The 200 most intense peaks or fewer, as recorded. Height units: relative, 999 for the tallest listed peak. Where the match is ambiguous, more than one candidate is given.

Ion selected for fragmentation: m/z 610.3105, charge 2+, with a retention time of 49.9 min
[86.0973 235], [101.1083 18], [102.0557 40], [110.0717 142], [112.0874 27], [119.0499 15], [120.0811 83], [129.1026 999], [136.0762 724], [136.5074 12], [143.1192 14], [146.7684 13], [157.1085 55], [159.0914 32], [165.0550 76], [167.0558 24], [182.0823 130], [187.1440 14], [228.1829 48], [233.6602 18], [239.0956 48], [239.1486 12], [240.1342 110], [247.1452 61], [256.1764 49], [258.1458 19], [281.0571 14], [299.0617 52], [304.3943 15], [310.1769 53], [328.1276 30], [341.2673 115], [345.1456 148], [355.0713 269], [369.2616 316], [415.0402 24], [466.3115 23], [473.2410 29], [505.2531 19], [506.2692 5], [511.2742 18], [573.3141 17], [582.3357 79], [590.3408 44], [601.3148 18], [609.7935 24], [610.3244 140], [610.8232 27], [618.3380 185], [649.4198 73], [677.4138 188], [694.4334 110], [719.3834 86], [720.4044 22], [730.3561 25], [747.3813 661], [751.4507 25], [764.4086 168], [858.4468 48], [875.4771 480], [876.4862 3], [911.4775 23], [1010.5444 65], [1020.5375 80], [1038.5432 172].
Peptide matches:
1. RQYGLEKYY | 0.99
Mods: none; Formula: C57H82N14O16; Mass error: +2.6 ppm; Share of listed intensity explained: 48%; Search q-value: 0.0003; Source protein: tRNA (guanine(10)-N(2))-methyltransferase TRMT11 (TRMT11, Q7Z4G4); Taxon: Homo sapiens; Residues whose order the peaks leave open: R1-G4
Fragment assignments: 86.0973 Imm-L/I, 101.1083 Imm-K, 102.0557 Imm-E, 112.0874 Imm-R-NH3, 136.0762 Imm-Y, 182.0823 y1, 240.1342 EK-H2O internal, 258.1458 EK internal, 345.1456 y2, 473.2410 y3, 505.2531 b4, 590.3408 a5, 618.3380 b5, 719.3834 a6, 730.3561 b6-NH3, 747.3813 b6, 858.4468 b7-NH3, 875.4771 b7, 876.4862 b7 iso1, 1010.5444 a8, 1020.5375 b8-H2O, 1038.5432 b8

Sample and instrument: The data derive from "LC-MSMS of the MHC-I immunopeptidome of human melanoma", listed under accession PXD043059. Species sampled: Homo sapiens. Sample details: extract: MHC class I immunoprecipitated peptides. The peptides were analyzed without enzymatic digestion. Measured on orbitrap.